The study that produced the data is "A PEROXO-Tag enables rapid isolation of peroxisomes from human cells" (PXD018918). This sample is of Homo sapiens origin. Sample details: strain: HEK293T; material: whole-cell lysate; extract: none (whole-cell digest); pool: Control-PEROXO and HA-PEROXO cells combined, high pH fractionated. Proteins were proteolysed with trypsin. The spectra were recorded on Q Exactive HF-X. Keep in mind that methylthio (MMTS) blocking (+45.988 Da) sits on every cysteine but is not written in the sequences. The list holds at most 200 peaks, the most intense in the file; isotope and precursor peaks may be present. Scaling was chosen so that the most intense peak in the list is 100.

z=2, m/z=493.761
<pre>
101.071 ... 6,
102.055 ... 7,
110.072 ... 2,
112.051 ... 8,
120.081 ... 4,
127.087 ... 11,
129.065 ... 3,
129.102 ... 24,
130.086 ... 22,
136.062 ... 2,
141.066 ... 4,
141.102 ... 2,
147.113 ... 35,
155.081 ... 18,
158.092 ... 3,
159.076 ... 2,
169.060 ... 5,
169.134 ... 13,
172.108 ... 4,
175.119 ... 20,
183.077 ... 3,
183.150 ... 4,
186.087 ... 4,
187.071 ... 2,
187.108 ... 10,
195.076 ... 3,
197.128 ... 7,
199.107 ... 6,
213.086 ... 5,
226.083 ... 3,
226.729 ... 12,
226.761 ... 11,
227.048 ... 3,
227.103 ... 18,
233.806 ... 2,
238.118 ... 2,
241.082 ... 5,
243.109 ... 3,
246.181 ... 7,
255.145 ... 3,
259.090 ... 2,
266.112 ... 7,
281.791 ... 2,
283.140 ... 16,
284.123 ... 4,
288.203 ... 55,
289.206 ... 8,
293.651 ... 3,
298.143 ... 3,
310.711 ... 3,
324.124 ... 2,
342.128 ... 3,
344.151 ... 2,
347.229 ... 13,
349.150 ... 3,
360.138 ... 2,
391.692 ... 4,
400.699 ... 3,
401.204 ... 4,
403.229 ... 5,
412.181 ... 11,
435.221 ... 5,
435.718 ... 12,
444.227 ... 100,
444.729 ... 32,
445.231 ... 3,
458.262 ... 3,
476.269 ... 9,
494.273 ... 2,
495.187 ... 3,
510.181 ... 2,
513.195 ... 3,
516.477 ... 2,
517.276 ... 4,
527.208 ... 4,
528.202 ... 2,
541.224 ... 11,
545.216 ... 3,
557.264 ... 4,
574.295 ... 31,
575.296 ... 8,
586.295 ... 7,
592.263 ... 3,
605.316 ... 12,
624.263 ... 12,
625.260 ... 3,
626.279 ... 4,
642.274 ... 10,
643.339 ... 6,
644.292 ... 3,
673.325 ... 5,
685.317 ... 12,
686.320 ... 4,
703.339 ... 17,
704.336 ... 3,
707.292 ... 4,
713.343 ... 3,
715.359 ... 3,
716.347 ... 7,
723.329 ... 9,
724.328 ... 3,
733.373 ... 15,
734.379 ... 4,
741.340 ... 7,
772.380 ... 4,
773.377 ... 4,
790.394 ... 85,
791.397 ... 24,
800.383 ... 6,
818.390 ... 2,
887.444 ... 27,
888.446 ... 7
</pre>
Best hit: VPGQEETVK (very strong, 99%)
Modifications: none
Molecular formula: C42H71N11O16
Intensity explained: 59%
Backbone bonds with an ion: 8 of 8
Taxon: Homo sapiens
Order not shown by the fragments: none
Fragment annotation: y1 (147.113), y2 (246.181), y3 (347.229), y4 (476.269), y5 (605.316), y6 (733.373), y7 (790.394), y8 (887.444), y8++ (444.227), b2 (197.128), b7 (741.340), y1-H2O (129.102), y1-NH3 (130.086), y4-H2O (458.262), y6-H2O (715.359), y6-NH3 (716.347), y7-H2O (772.380), y8-H2O++ (435.221), y8-NH3++ (435.718), b7-H2O (723.329), a2 (169.134), a7 (713.343), int(PG-CO) (127.087), int(PG) (155.081), int(GQ-CO) (158.092), int(GQ) (186.087), int(EE-H2O) (241.082), int(EE) (259.090), int(PGQ) (283.140), int(EET-H2O) (342.128), int(EET) (360.138), int(PGQE) (412.181), int(PGQEE) (541.224), int(PGQEET) (642.274), imm(Q) (101.071), imm(E) (102.055), y8++ isotope (444.729), y8++ 2nd isotope (445.231), b7-H2O isotope (724.328), y6 isotope (734.379), y7 isotope (791.397), y8 isotope (888.446)